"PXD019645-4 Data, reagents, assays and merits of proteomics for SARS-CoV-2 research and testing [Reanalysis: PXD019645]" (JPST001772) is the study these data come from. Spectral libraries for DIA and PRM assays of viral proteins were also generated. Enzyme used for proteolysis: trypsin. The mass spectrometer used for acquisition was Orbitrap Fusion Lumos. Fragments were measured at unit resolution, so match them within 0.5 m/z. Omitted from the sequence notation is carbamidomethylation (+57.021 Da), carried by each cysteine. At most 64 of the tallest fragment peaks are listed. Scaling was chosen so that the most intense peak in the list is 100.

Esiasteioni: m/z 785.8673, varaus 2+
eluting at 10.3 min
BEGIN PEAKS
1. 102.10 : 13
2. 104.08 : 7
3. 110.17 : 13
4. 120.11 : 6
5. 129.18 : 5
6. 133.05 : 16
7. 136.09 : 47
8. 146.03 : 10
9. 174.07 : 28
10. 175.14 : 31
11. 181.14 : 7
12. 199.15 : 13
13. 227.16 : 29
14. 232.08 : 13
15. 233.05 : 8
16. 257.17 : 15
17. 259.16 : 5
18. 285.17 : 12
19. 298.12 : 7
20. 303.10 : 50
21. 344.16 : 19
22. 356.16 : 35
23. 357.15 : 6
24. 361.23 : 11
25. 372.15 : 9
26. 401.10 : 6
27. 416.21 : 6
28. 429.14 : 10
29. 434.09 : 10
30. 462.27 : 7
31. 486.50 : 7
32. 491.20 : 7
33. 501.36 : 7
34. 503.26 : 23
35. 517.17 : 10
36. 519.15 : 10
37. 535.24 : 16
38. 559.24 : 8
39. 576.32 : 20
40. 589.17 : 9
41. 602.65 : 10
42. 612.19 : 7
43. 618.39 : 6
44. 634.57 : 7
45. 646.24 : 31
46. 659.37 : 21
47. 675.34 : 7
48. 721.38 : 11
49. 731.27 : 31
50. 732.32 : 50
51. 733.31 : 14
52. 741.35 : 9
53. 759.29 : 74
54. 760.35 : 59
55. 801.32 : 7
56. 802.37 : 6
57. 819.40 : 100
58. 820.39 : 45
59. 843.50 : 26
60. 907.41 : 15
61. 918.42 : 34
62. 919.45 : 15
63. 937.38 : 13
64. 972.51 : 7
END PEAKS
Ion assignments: 175.14: y1 +R | 503.26: y4 +SLK | 659.37: y6 +GV | 907.41: y8 +M(ox)T | 174.07: b1 +(ac)-M | 434.09: b3 +EM | 535.24: b4 +T | 517.17: b4-H2O | 646.24: b5-H2O | 146.03: a1 | 285.17: y2-H2O or b2-H2O | 303.10: b2 or y2 | 104.08: imm(M)
Likeliest peptide: (ac)-MEMTEM(ox)TGVSLKR (99%)
PTMs: acetylation on the N-terminus and oxidation on M6; Elemental formula: C63H111N17O23S3; Monoisotopic mass: 1569.7201 Da; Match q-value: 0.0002; Residues the ladder does not order: E2-M3, M6-T7, G8-V9, S10-K12